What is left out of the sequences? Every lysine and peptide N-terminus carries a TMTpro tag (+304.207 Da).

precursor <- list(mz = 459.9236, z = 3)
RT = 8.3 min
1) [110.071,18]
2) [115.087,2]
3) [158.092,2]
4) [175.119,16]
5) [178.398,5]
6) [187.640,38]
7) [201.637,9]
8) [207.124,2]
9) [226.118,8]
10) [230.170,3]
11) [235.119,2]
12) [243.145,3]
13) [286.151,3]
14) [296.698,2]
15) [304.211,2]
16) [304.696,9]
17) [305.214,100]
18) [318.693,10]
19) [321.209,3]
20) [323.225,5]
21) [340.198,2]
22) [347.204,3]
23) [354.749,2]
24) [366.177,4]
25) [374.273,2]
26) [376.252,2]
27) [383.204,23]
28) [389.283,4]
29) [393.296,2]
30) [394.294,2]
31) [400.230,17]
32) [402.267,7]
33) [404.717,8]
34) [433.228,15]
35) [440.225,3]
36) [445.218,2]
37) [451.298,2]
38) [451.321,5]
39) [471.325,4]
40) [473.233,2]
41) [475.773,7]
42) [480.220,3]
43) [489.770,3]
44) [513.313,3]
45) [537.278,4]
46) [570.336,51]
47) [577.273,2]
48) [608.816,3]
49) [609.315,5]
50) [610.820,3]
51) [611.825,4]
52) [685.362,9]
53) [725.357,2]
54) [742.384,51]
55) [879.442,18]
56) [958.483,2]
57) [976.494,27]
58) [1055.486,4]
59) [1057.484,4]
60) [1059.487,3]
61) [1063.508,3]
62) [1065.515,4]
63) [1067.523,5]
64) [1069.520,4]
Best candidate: PPHGDGLPQR
Match probability: 0.99
Runners-up: none close
Modified residues: only the fixed ones
Mass error: +0.3 ppm
Bonds covered: 8 of 9
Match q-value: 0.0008
Source protein: Aconitate hydratase, mitochondrial (ACO1, P19414)
Observed mass: 1376.749 Da
Annotated peaks: imm. H at 110.07; y1-NH3 at 158.09; y1 at 175.12; PH-CO internal at 207.12; PQ internal at 226.12; PH internal at 235.12; y2-NH3 at 286.15; cleaved tag at 305.21; b3^2 at 318.69; b4^2 at 347.20; a1 at 374.27; y3-NH3 at 383.20; y3 at 400.23; b1 at 402.27; b5^2 at 404.72; b6^2 at 433.23; y8^2 at 440.23; a2 at 471.33; b7^2 at 489.77; y4 at 513.31; y5 at 570.34; PHGDGL internal at 577.27; y6 at 685.36; y7-NH3 at 725.36; y7 at 742.38; y8 at 879.44; y9-H2O at 958.48; y9 at 976.49

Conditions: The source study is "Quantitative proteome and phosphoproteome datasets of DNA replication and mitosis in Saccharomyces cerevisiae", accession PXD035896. Derived from Saccharomyces cerevisiae. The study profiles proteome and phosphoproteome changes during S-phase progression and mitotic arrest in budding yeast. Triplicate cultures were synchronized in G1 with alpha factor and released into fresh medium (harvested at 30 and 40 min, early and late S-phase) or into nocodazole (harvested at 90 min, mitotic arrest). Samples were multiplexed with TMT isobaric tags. Sample conditions: strain: W303; material: cells; genotype: wild type; medium: YEPD (yeast extract, peptone, glucose); method: TMT isobaric labelling. The peptides result from digestion with trypsin. The fragments were produced by HCD.